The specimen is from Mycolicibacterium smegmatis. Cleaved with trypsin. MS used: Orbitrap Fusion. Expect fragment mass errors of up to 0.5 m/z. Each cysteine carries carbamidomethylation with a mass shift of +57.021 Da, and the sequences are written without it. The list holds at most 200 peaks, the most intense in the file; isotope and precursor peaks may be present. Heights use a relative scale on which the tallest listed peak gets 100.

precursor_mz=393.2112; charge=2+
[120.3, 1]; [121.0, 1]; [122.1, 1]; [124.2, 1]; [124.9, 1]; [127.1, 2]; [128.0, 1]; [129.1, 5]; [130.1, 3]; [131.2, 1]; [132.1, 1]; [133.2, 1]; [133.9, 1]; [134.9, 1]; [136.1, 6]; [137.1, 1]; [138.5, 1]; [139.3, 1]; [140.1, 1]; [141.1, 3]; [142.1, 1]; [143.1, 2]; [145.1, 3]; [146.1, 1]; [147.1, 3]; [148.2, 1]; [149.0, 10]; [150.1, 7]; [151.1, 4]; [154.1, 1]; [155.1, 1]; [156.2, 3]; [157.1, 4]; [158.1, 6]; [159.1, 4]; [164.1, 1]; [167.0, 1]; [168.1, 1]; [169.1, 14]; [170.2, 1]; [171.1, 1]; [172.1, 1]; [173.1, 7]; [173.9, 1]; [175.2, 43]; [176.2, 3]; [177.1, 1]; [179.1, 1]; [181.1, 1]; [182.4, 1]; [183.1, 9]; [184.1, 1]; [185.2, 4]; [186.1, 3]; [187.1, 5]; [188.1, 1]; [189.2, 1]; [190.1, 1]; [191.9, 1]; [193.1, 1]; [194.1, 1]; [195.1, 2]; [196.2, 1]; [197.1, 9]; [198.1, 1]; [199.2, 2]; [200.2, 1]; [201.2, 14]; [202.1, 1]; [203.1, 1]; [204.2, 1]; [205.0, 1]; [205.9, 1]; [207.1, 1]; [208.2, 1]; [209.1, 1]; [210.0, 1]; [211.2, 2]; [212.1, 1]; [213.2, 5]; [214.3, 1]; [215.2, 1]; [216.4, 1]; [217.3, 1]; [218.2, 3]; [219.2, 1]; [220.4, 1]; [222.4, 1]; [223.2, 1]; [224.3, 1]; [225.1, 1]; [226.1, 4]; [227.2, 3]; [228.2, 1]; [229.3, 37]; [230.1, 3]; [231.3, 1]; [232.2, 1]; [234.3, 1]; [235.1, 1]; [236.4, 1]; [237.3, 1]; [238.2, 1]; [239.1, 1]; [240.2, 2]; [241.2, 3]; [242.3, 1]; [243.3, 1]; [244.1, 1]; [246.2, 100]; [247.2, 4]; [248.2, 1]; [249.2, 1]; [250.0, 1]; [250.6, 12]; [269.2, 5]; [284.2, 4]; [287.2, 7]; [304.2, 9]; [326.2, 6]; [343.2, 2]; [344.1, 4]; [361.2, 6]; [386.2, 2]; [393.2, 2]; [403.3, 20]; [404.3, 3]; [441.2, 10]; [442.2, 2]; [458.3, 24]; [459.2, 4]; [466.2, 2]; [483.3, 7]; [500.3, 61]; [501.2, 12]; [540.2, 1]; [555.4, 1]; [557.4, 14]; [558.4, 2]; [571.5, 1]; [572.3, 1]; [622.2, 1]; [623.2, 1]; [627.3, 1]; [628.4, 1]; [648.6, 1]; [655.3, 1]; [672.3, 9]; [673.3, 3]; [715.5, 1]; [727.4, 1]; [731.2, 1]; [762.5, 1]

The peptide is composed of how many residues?
A total of 7 residues.

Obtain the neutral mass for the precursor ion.
784.408 Da, which is the difference m/z − 1.00728 multiplied by 2.

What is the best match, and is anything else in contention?
IDVPDAR
Confidence in the match: confident
Close rivals: nothing close

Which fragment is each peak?
y1 +R = 175.2, y2 +A = 246.2, y3 +D = 361.2, y4 +P = 458.3, y5 +V = 557.4, y6 +D = 672.3, b2 +ID = 229.3, y1-H2O = 157.1, y1-NH3 = 158.1, y4-NH3 = 441.2, b2-H2O = 211.2, a2 = 201.2, y4-NH3 isotope = 442.2, y4 isotope = 459.2, y5 isotope = 558.4, y6 isotope = 673.3